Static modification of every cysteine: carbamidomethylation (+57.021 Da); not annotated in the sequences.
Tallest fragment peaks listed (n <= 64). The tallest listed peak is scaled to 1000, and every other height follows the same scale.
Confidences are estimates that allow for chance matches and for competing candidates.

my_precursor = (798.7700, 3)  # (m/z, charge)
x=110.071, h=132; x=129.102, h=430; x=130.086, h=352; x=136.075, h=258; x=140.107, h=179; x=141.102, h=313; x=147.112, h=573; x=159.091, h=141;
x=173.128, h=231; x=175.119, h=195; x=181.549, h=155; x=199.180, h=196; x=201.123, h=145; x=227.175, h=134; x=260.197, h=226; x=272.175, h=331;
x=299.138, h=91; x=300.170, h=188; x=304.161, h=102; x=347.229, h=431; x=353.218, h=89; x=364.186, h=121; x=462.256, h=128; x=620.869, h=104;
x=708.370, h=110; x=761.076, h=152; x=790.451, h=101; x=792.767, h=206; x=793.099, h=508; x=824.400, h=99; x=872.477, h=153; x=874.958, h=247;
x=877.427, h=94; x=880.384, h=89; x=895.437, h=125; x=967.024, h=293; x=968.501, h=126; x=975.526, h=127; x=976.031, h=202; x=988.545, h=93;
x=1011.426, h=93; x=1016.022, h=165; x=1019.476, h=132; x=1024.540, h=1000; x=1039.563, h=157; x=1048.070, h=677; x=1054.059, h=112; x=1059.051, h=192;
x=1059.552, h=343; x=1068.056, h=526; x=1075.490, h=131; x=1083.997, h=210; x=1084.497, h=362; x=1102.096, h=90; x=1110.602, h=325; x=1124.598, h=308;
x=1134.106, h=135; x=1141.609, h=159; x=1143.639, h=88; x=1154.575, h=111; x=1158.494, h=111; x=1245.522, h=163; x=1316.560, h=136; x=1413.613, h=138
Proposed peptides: {"LWSTFHRPELVRPALEN[+0.9840]SLK": "90%"}
PTMs: deamidation on N17
Bond coverage: 8 of 19
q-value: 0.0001
Organism: Homo sapiens
Measured neutral mass: 2393.288 Da
Explained peaks: 147.112 y1, 260.197 y2, 347.229 y3, 462.256 y4, 872.477 y8, 620.869 y11++, 1048.070 y18++, 761.076 y19+++, 300.170 b2, 1154.575 b9, 967.024 b16++, 1024.540 b17++, 1068.056 b18++, 1124.598 b19++, 129.102 y1-H2O, 130.086 y1-NH3, 1039.563 y18-NH3++, 1016.022 b17-NH3++, 1059.051 b18-H2O++, 1059.552 b18-NH3++, 272.175 a2, 792.767 precursor-H2O+++, 793.099 precursor-NH3+++, 173.128 internal-SL-CO, 201.123 internal-SL, 110.071 imm H, 159.091 imm W

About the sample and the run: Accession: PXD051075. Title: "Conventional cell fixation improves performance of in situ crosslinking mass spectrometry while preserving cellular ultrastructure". The study covers Escherichia coli and Homo sapiens. Experimental condition: strain: A549; material: cells; treatment: no fixation; dose: 1 mM labeling reagent; time: 30 min labeling; medium: Ham's F-12K with 10% FBS. Digestion protease: trypsin. These are HCD spectra acquired on Orbitrap Eclipse.